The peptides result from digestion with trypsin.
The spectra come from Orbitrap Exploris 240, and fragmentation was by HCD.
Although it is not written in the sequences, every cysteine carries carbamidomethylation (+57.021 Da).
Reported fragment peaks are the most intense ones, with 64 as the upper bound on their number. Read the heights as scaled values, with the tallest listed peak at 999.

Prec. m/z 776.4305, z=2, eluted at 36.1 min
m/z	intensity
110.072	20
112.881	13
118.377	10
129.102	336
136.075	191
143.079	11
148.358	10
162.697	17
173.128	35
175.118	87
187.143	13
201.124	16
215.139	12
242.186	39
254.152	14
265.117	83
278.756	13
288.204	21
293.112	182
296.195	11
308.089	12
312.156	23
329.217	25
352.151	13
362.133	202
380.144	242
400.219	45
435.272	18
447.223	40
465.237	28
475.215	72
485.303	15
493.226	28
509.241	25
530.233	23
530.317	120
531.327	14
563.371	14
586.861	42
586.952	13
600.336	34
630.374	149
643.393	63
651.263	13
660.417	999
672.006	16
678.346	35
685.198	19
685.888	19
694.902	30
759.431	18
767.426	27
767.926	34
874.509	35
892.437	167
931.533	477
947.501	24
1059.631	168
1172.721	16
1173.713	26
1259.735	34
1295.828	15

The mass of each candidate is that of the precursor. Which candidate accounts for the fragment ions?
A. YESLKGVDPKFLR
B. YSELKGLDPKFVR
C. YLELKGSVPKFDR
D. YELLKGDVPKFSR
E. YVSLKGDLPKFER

A, that is, YESLKGVDPKFLR.

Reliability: near certain
Identified fragments:
175.118 y1
288.204 y2
435.272 y3
563.371 y4
660.417 y5
874.509 y7
931.533 y8
1059.631 y9
530.317 y9^2
1172.721 y10
586.861 y10^2
1259.735 y11
630.374 y11^2
694.902 y12^2
293.112 b2
380.144 b3
493.226 b4
678.346 b6
892.437 b8
643.393 y5-NH3
685.888 y12-H2O^2
362.133 b3-H2O
475.215 b4-H2O
265.117 a2
352.151 a3
767.426 prec-H2O^2
767.926 prec-NH3^2
173.128 int. SL-CO
201.124 int. SL
242.186 int. LK
312.156 int. VDP
329.217 int. SLK
400.219 int. KGVD
136.075 imm. Y